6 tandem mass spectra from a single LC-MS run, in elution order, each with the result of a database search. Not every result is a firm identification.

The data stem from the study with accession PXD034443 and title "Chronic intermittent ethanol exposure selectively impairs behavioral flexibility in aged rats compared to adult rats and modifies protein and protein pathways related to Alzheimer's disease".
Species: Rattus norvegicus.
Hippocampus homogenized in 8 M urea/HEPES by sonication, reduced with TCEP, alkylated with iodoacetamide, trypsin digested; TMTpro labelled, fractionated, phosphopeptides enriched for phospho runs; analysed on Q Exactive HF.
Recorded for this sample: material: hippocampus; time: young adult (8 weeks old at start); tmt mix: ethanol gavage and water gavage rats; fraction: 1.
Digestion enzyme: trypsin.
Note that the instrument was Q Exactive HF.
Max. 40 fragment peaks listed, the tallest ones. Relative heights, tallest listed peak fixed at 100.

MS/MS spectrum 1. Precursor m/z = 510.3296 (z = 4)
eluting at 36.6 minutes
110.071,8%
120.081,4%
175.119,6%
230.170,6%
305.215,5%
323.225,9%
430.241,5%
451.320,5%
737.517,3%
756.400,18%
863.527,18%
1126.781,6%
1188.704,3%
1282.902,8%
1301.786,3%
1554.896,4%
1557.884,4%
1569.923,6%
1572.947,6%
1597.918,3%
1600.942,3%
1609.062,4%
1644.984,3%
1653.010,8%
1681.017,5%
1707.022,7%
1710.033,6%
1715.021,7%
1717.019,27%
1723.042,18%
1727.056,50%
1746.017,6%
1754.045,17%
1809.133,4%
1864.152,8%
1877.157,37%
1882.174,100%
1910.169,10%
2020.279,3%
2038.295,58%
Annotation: 175.119 -> y1 +R, 430.241 -> y4 +PAS, 756.400 -> y7 +PQT, 1188.704 -> y8 +K[TMTpro], 1301.786 -> y9 +I, 737.517 -> b1 +[TMTpro]-K[TMTpro], 1282.902 -> b3 +IK[TMTpro], 1609.062 -> b6 +PQT, 2038.295 -> precursor, 305.215 -> whole tag
Peptide matches:
1. [TMTpro]-K[TMTpro]IK[TMTpro]PQTPASR | 90%
Theoretical neutral mass: 2037.2880 Da; Intensity explained: 22%; Cleavages seen: 5 of 9; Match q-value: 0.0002; Stretches of unproven order: P4-T6, P7-S9

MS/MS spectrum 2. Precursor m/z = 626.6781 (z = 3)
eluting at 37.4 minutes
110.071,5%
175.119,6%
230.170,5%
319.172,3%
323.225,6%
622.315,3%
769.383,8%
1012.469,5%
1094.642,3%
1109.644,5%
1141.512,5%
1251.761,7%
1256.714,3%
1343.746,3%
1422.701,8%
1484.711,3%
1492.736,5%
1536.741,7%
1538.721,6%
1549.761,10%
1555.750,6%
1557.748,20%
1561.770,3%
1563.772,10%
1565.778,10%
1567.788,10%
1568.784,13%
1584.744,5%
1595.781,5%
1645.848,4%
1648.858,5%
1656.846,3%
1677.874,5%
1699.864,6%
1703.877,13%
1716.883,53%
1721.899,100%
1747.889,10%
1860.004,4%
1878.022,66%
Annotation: 175.119 -> y1 +R, 622.315 -> y6, 769.383 -> y7 +F, 1012.469 -> y9 +NE, 1141.512 -> y10 +E, 1109.644 -> b4, 1256.714 -> b5 +F, 1343.746 -> b6 +S, 1878.022 -> precursor
Peptide matches:
1. [TMTpro]-K[TMTpro]ENEFSTTGTR | 90%
Theoretical neutral mass: 1877.0140 Da; Intensity explained: 23%; Cleavages seen: 6 of 10; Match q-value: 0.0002; Stretches of unproven order: N3-E4, T7-T10

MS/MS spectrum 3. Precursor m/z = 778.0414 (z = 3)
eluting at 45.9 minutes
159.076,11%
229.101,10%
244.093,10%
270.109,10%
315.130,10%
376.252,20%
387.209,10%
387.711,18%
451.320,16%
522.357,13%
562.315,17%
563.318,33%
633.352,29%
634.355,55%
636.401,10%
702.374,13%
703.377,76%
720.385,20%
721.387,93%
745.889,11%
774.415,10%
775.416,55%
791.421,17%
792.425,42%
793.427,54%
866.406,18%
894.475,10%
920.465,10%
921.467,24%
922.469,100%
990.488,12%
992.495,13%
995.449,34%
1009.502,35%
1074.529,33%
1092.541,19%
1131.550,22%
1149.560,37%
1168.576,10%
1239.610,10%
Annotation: 451.320 -> y1 +K[TMTpro], 522.357 -> y2 +A, 636.401 -> y3 +N, 866.406 -> b5, 995.449 -> b6 +E, 1092.541 -> y7-NH3
Peptide matches:
1. [TMTpro]-SEESEEPMETDQNAK[TMTpro] | 90%
Theoretical neutral mass: 2331.1033 Da; Intensity explained: 10%; Cleavages seen: 5 of 14; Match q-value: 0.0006; Stretches of unproven order: S1-E5, P7-Q12

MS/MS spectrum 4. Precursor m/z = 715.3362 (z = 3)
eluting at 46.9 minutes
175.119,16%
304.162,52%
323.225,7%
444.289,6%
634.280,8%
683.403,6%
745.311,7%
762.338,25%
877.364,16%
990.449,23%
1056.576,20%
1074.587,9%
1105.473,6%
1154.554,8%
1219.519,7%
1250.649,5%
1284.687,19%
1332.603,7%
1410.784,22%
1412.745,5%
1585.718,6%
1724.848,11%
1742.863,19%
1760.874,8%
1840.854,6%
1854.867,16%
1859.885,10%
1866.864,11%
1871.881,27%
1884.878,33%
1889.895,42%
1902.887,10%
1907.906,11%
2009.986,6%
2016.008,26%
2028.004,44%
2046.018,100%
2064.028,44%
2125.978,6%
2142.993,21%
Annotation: 175.119 -> y1 +R, 304.162 -> y2 +E, 634.280 -> y5 +SQD, 762.338 -> y6 +Q, 877.364 -> y7 +D, 990.449 -> y8 +L, 1105.473 -> y9 +D, 1219.519 -> y10 +N, 1332.603 -> y11 +L, 1154.554 -> b7, 1840.854 -> b13, 745.311 -> y6-NH3, 1585.718 -> y14-H3PO4, 1056.576 -> b7-H3PO4, 1284.687 -> b9-H3PO4, 1412.745 -> b10-H3PO4, 1742.863 -> b13-H3PO4
Peptide matches:
1. [TMTpro]-RPSS[Phospho]LNDLDQSQDER | 60%
2. [TMTpro]-RPS[Phospho]SLNDLDQSQDER | 40%
The peaks do not settle the modification site.

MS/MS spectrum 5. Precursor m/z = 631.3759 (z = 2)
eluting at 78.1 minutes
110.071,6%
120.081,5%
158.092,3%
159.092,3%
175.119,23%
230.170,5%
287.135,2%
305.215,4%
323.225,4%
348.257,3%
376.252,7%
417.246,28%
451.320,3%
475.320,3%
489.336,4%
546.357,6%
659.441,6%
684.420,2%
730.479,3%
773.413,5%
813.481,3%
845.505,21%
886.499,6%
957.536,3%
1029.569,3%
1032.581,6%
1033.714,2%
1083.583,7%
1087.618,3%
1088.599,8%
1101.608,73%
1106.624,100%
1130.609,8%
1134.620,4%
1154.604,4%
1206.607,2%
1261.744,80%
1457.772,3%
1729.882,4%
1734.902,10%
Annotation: 175.119 -> y1 +R, 417.246 -> y3 +LE, 773.413 -> y7, 886.499 -> y8 +L, 376.252 -> b1 +[TMTpro]-A, 489.336 -> b2 +L, 546.357 -> b3 +G, 659.441 -> b4 +L, 730.479 -> b5 +A, 845.505 -> b6 +D, 158.092 -> y1-NH3, 287.135 -> y2-NH3, 348.257 -> a1, 1261.744 -> precursor, 305.215 -> whole tag
Peptide matches:
1. [TMTpro]-ALGLADLER | 99%
Theoretical neutral mass: 1260.7362 Da; Intensity explained: 42%; Cleavages seen: 7 of 8; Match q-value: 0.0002; Stretches of unproven order: L7-E8

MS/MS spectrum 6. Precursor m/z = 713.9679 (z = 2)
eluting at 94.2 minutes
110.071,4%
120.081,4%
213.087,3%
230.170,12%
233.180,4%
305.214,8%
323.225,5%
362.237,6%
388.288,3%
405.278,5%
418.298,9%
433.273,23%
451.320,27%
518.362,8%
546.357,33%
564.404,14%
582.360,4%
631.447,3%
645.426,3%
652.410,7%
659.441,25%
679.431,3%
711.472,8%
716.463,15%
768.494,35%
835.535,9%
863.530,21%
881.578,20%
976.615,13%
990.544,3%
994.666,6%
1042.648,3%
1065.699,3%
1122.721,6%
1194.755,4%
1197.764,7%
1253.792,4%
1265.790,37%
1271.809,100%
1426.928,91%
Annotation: 451.320 -> y1 +K[TMTpro], 564.404 -> y2 +L, 711.472 -> y3 +F, 768.494 -> y4 +G, 881.578 -> y5 +I, 994.666 -> y6 +I, 1065.699 -> y7 +A, 362.237 -> b1 +[TMTpro]-G, 433.273 -> b2 +A, 546.357 -> b3 +I, 659.441 -> b4 +I, 716.463 -> b5 +G, 863.530 -> b6 +F, 976.615 -> b7 +L, 405.278 -> a2, 518.362 -> a3, 631.447 -> a4, 835.535 -> a6, 1426.928 -> precursor, 120.081 -> imm. F, 305.214 -> whole tag
Peptide matches:
1. [TMTpro]-GAIIGFLK[TMTpro] | 99%
Theoretical neutral mass: 1425.9205 Da; Intensity explained: 63%; Cleavages seen: 7 of 7; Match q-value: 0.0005; Stretches of unproven order: none